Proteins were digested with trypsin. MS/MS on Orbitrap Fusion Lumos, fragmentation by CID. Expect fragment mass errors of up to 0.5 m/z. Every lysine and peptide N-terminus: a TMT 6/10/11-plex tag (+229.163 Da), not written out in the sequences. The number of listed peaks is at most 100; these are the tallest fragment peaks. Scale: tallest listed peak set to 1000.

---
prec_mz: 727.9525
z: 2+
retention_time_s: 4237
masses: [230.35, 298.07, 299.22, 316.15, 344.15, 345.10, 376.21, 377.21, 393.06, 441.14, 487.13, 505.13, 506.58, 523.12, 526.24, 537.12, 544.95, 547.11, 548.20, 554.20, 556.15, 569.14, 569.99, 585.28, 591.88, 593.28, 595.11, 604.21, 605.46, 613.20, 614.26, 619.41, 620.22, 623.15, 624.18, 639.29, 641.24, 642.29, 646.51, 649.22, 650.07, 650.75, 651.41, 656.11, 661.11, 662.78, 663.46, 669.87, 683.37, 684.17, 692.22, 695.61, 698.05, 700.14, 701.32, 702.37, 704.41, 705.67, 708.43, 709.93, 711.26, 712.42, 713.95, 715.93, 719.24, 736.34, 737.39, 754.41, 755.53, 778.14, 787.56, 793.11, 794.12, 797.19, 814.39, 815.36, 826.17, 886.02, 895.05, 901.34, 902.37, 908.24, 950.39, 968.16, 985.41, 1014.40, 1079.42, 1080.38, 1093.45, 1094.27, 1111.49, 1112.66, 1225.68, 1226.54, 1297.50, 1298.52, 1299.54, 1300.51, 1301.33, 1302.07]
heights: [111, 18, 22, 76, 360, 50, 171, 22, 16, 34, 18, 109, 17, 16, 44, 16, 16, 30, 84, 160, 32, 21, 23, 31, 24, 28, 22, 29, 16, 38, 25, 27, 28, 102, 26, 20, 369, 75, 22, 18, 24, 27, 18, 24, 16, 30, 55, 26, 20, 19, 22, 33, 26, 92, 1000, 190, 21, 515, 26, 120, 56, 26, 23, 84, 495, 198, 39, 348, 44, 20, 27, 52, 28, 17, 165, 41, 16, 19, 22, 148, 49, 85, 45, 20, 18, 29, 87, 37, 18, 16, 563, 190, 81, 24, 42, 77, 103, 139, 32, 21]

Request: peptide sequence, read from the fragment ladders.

Precursor neutral mass is 1453.890 Da (m/z 727.9525, charge state 2+).

The y series is read from the C-terminus and starts from water plus a proton (19.018):
y1 376.21: +357.19 = K(+229.16)
y2 505.13: +128.92 = E
y3 604.21: +99.08 = V
y4 701.32: +97.11 = P
y5 814.39: +113.07 = L/I
y6 901.34: +86.95 = S
y7 1014.40: +113.06 = L/I
y8 1111.49: +97.09 = P
Going from the last y ion to the whole peptide (MH+): 343.41 = N with the terminal +229.16

b series read N-terminus first; origin at a proton (1.007):
b1 344.15: +343.14 = N with the terminal +229.16
b2 441.14: +96.99 = P
b3 554.20: +113.06 = L/I
b4 641.24: +87.04 = S
b5 754.41: +113.17 = L/I
b7 950.39: +195.98 = tentatively P + V, order unknown
b8 1079.42: +129.03 = E
From the last b ion to the whole peptide (MH+ - H2O): 357.47 = K(+229.16)

Matched to NPLSLPVEK, 1453.891 Da calc. The steps do not tell L from I, so the letters chosen there are not shown by the ladders.

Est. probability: 0.99
Peaks accounted for: 701.32 y4; 1111.49 y8; 719.24 precursor-H2O^2+; 641.24 b4; 344.15 b1; 754.41 b5; 736.34 b5-H2O; 1112.66 y8 isotope; 702.37 y4 isotope; 376.21 y1; 814.39 y5; 554.20 b3; 901.34 y6; 505.13 y2; 623.15 b4-H2O; 1079.42 b8; 316.15 a1; 642.29 b4 isotope; 902.37 y6 isotope; 950.39 b7; 755.53 b5 isotope; 526.24 a3; 815.36 y5 isotope; 1080.38 b8 isotope; 441.14 b2; 1014.40 y7; 604.21 y3; 377.21 y1 isotope; 683.37 y4-H2O